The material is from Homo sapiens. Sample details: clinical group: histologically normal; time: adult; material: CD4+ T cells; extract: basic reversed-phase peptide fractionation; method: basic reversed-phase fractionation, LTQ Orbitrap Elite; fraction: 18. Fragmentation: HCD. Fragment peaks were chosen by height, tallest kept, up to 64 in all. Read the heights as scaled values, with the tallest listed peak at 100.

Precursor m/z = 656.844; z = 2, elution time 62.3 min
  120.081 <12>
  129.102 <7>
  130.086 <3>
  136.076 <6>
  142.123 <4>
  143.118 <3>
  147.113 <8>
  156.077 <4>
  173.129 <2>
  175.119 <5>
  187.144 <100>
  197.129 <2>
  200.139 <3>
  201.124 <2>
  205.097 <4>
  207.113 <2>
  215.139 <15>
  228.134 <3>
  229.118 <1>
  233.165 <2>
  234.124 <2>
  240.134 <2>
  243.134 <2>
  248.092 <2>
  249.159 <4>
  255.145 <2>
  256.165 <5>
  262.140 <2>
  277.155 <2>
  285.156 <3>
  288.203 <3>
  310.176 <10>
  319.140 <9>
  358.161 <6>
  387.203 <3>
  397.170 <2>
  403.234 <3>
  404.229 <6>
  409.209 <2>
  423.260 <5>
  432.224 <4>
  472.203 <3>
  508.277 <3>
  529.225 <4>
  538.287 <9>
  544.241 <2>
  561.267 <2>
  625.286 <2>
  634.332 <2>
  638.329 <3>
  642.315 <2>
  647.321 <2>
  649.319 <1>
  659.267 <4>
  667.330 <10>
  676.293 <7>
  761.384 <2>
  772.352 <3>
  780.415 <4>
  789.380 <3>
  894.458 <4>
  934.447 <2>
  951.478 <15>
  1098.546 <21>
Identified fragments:
147.113	y1
310.176	y2
423.260	y3
538.287	y4
667.330	y5
780.415	y6
894.458	y7
951.478	y8
1098.546	y9
215.139	b2
129.102	y1-H2O
130.086	y1-NH3
649.319	y5-H2O
934.447	y8-NH3
197.129	b2-H2O
187.144	a2
200.139	int(NI-CO)
201.124	int(DI-CO)
205.097	int(FG)
228.134	int(NI)
229.118	int(DI)
243.134	int(IE)
249.159	int(IY-CO)
277.155	int(IY)
285.156	int(GNI)
319.140	int(FGN)
358.161	int(IED)
432.224	int(IFGN)
472.203	int(NIED)
120.081	imm F
136.076	imm Y
Peptide call: TIFGNIEDIYK - 0.99
Mods: none; Bond coverage: 9 of 10; Stretches of unproven order: T1-I2